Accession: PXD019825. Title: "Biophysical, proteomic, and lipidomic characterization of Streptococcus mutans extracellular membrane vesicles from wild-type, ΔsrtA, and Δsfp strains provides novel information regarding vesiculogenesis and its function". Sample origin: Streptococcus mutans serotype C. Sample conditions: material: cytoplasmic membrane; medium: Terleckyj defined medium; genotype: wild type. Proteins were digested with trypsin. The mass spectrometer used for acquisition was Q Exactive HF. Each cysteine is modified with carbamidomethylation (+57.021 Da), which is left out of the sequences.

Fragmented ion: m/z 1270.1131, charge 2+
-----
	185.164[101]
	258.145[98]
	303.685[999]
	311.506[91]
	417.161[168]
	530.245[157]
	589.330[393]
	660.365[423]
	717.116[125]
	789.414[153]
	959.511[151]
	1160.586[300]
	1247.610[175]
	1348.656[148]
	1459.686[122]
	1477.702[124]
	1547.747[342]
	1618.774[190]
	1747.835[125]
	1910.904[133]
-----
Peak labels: 589.33 y5, 660.37 y6, 789.41 y7, 959.51 y9, 1160.59 y11, 1247.61 y12, 1348.66 y13, 1547.75 y15, 1618.77 y16, 1747.84 y17, 1910.90 y18, 530.25 b5, 258.15 y2-NH3, 1459.69 y14-NH3, 185.16 a2, 417.16 int. VSDD
First choice: LVSDDVYEAAQTSSNGLEASQVQK
Certainty: near certain, 99%
Molecular formula: C106H171N29O43
Monoisotopic mass: 2538.2086 Da
Mass error: +1.2 ppm
Matched intensity: 70%
Cleavages seen: 12 of 23
Protein's organism: Streptococcus mutans
Observed mass: 2538.212 Da